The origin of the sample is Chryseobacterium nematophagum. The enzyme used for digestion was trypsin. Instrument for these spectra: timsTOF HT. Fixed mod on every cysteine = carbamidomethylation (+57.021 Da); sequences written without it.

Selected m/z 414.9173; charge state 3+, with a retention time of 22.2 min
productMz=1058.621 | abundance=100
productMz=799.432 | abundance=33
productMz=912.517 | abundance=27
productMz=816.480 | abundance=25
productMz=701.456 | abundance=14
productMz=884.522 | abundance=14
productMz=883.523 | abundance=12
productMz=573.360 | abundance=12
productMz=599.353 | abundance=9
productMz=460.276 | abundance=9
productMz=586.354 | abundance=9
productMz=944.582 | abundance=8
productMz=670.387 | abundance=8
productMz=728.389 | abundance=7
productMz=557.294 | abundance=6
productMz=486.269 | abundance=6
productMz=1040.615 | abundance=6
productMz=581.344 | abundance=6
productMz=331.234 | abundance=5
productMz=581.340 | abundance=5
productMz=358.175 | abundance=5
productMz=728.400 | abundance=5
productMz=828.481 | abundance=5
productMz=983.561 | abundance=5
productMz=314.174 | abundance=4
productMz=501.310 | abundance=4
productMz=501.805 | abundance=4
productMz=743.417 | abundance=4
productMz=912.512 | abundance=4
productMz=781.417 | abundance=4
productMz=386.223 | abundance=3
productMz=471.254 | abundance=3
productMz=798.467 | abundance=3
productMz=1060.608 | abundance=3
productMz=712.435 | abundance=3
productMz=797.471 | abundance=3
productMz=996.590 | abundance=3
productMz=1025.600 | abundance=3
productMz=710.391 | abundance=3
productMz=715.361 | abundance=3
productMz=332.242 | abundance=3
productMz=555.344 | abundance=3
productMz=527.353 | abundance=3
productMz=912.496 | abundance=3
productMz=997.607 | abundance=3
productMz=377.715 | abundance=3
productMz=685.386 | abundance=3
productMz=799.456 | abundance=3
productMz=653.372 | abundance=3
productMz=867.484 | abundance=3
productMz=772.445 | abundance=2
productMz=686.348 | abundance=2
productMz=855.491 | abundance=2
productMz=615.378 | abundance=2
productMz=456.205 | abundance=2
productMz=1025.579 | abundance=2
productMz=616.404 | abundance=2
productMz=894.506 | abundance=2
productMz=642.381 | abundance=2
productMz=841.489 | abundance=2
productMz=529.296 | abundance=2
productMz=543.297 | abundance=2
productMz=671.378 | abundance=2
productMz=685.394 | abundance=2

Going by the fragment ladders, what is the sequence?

The neutral mass calculated from the precursor m/z 414.9173 and charge 3+ is 1241.730 Da.

Start at 19.018 (water plus a proton) and follow the y series from the C-terminus:
y(n) 331.234: +312.216 = a mass that would fit R + R
y(n) 460.276: +129.042 = E
y(n) 573.360: +113.084 = L/I
y(n) 701.456: +128.096 = K
y(n) 816.480: +115.024 = D
y(n) 944.582: +128.102 = K
y(n) 1058.621: +114.039 = a mass that would fit N, or G + G
MH+ - last y ion: 184.12 = a gap, perhaps A + L/I

From a start of one proton (1.007), the b ions read from the N-terminal end:
b(n) 670.387: +669.380 = a stretch that the mass alone does not identify
b(n) 912.517: +242.130 = a gap, perhaps E + L/I, or K + N
b(n) 983.561: +71.044 = A
Going from the last b ion to the whole peptide (MH+ minus water): 241.17 = a gap, perhaps K + L/I

The steps fix {184.12}{114.039}KDKLEA{241.17}, where a mass stands for residues that they leave open. L is written for L/I.

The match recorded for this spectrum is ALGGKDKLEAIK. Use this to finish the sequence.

AL accounts for the 184.12 gap (calc. 184.121).
GG accounts for the 114.039 gap (calc. 114.043).
IK accounts for the 241.17 gap (calc. 241.179).
Peptide mass: 1241.734 Da (calculated).

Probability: 0.99
Annotation:
331.234,y3
460.276,y4
501.310,y9^2
555.344,y5-H2O
573.360,y5
586.354,y11^2
670.387,b7
701.456,y6
798.467,y7-H2O
799.456,y7-NH3
816.480,y7
884.522,a9
894.506,b9-H2O
912.517,b9
944.582,y8
983.561,b10
1040.615,y10-H2O
1058.621,y10